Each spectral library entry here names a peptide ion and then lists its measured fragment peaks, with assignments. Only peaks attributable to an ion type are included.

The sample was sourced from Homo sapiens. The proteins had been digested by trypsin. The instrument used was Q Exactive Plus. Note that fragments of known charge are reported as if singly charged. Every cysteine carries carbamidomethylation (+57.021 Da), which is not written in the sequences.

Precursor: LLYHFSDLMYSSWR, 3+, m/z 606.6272
1120.544=19 (b9)
989.507=50 (b8)
876.424=37 (b7)
829.364=14 (y6)
714.826=2 (y11^2)
698.325=100 (y5)
680.312=2 (y5-18)
674.357=6 (b5)
535.261=67 (y4)
527.299=4 (b4)
448.231=17 (y3)
438.714=4 (b7^2)
361.196=2 (y2)
344.170=1 (y2-17)
301.129=1 (int(YH))
251.102=2 (int(YS))
223.108=2 (int(YS-28))
199.180=6 (a2)
175.118=7 (y1)
159.092=2 (immonium W)
136.075=47 (immonium Y)
120.081=7 (immonium F)
110.071=2 (immonium H)
104.053=25 (immonium M)
Confidence in the match: high

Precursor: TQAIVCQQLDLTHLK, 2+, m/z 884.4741
1767.945=100 (parent)
1538.833=53 (y13)
1354.716=43 (y11)
1255.648=72 (y10)
1095.603=6 (y9)
1078.575=2 (y9-17)
967.550=6 (y8)
875.966=3 (parent-17^2)
839.492=5 (y7)
726.411=9 (y6)
611.386=4 (y5)
513.302=9 (b5)
498.303=14 (y4)
495.292=2 (b5-18)
414.233=30 (b4)
412.253=2 (int(QAIV))
397.256=8 (y3)
386.238=11 (a4)
301.150=76 (b3)
283.139=2 (b3-18)
260.197=6 (y2)
251.150=2 (int(HL))
230.114=47 (b2)
185.128=3 (int(AI))
157.133=2 (int(AI-28))
147.112=7 (y1)
129.102=14 (y1-18)
110.072=2 (immonium H)
Confidence in the match: high

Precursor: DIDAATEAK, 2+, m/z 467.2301
705.341=83 (y7)
687.328=5 (y7-18)
590.313=15 (y6)
519.277=10 (y5)
448.240=6 (y4)
359.156=1 (int(DAAT))
347.192=2 (y3)
344.146=7 (b3)
329.182=1 (y3-18)
258.108=2 (int(DAA))
229.119=14 (b2)
218.150=5 (y2)
201.123=100 (a2)
187.071=1 (int(DA))
159.076=2 (int(DA-28))
147.113=4 (y1)
130.086=1 (y1-17)
129.102=5 (y1-18)
Confidence in the match: high

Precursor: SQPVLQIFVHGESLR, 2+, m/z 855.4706
1709.936=64 (parent)
1494.844=100 (y13)
1477.832=3 (y13-17)
1397.800=1 (y12)
1298.721=12 (y11)
1185.635=17 (y10)
1057.583=15 (y9)
944.498=12 (y8)
797.424=7 (y7)
766.455=2 (b7)
699.407=3 (y12^2)
698.352=7 (y6)
653.364=2 (b6)
649.863=5 (y11^2)
561.299=5 (y5)
551.355=3 (int(PVLQI))
525.307=2 (b5)
438.272=4 (int(QPVL))
412.221=5 (b4)
394.211=1 (b4-18)
384.225=2 (a4)
375.237=2 (y3)
313.153=3 (b3)
310.212=5 (int(PVL))
216.098=15 (b2)
199.072=1 (b2-17)
197.128=6 (int(PV))
175.119=3 (y1)
169.134=6 (int(PV-28))
Confidence in the match: high

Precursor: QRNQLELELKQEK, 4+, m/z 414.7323
1016.560=50 (y8)
998.552=100 (y8-18)
887.521=48 (y7)
774.433=20 (y6)
752.365=9 (b6-17)
645.392=38 (y5)
565.332=6 (y9^2)
532.307=14 (y4)
527.271=24 (b4)
510.240=31 (b4-17)
404.213=8 (y3)
399.210=21 (b3)
387.192=5 (y3-17)
382.181=15 (b3-17)
378.715=5 (y6-18^2)
264.138=4 (b4^2)
147.113=19 (y1)
130.086=12 (y1-17)
129.102=41 (y1-18)
102.055=23 (immonium E)
101.071=12 (a1)
Confidence in the match: high